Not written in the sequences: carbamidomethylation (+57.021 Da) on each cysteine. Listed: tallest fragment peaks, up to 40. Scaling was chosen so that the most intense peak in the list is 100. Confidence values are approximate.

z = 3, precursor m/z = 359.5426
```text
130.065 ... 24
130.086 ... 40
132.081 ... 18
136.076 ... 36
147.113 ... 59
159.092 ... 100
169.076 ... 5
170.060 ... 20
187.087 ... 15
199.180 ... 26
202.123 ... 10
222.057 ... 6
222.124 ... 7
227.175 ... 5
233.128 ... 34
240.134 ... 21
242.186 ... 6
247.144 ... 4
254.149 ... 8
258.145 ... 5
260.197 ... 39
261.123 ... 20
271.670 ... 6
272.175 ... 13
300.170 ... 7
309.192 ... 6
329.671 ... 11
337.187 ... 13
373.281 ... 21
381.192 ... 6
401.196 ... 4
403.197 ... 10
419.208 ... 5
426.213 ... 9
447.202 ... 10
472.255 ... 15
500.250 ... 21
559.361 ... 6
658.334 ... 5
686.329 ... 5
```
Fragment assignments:
147.113,y1 +K
260.197,y2 +L
373.281,y3 +I
559.361,y4 +W
258.145,b2 +EK
130.086,y1-17
242.186,y2-18
271.670,y4-17^2
240.134,b2-18
337.187,b3-18
500.250,b4-18
686.329,b5-18
199.180,int(IL-28)
227.175,int(IL)
233.128,int(PY-28)
261.123,int(PY)
272.175,int(WI-28)
300.170,int(WI)
447.202,int(PYW)
136.076,immonium Y
159.092,immonium W
Possible sequences:
1. EKPYWILK (0.50)
2. EKPYWIIK (0.50)
The I/L forms fit the peaks equally well.
Observed mass: 1075.606 Da

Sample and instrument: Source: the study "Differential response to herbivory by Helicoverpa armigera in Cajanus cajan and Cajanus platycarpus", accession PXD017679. The analysed material came from Cajanus cajan. Experimental condition: material: leaf. For digestion, trypsin was used. The instrument in this experiment was Q Exactive HF.